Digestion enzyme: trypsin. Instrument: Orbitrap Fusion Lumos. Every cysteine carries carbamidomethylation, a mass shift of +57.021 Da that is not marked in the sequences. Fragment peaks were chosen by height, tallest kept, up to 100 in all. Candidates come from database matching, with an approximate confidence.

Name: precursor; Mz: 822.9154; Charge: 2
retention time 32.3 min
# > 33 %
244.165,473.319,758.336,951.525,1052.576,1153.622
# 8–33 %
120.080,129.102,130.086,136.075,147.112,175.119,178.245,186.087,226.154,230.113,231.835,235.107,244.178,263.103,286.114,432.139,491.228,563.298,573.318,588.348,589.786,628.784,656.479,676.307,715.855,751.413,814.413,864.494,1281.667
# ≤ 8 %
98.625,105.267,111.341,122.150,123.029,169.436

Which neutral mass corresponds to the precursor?
Subtract 1.00728 from the m/z and multiply the result by 2: 1643.816 Da.

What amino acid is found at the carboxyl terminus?
It is lysine (K).

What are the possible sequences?
FDTQTTSLYDGIRK (0.99)

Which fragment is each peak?
120.080: immonium F, 129.102: y1-H2O, 130.086: y1-NH3, 136.075: immonium Y, 147.112: y1, 230.113: internal TQ, 235.107: a2, 263.103: b2, 473.319: y4, 588.348: y5, 751.413: y6, 864.494: y7, 951.525: y8, 1052.576: y9, 1153.622: y10, 1281.667: y11